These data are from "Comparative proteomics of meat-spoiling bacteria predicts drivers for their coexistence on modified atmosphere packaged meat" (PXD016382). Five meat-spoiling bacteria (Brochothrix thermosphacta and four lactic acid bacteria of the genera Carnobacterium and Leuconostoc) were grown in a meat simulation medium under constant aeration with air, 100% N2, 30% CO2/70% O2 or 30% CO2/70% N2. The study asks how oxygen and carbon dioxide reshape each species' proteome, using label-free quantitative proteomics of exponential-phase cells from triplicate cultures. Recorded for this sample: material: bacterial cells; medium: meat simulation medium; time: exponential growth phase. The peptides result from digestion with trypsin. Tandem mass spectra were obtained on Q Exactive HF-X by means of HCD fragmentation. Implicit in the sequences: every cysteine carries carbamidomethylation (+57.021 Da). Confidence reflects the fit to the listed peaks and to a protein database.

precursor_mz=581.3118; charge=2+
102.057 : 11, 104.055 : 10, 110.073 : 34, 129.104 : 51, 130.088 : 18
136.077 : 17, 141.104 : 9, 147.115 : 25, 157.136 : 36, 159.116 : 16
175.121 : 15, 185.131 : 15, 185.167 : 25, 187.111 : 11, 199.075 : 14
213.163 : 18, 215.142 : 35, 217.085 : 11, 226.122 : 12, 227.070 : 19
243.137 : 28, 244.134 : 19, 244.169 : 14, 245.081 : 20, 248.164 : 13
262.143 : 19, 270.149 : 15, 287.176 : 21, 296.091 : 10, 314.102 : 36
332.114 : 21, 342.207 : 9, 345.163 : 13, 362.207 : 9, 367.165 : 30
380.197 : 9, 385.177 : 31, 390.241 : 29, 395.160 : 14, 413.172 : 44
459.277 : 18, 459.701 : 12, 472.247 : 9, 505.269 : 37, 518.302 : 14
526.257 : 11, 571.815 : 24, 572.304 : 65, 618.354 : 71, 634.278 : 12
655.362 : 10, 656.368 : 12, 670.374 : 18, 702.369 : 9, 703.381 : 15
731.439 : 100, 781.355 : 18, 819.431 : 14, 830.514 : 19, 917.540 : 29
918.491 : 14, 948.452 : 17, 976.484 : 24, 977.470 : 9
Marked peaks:
- y6, 731.439
- y5, 618.354
- prec-H2O^2, 572.304
- y1-H2O, 129.104
- b4-H2O, 413.172
- y4, 505.269
- b3-H2O, 314.102
- y3, 390.241
- y8, 917.540
- y1, 147.115
- int VL-CO, 185.167
- b3, 332.114
- b2, 245.081
- y2, 262.143
- y7, 830.514
- y2-H2O, 244.134
- b2-H2O, 227.070
- y1-NH3, 130.088
- int VL, 213.163
- y8^2, 459.277
- int SV-CO, 159.116
- a2, 217.085
- b5-H2O, 526.257
- int SV, 187.111
- a1, 102.057
- int LDKD, 472.247
- int LLD, 342.207
What it could be: {"EDSVLLDKDK": "firm"}
Chemical formula: C49H84N12O20; Theoretical neutral mass: 1160.5925 Da; Intensity explained: 55%; Cleavages seen: 8 of 9; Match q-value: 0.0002; From protein: histidine kinase (walK, A0A1D2K437); Protein positions: 143-152; Order not shown by the fragments: E1-D2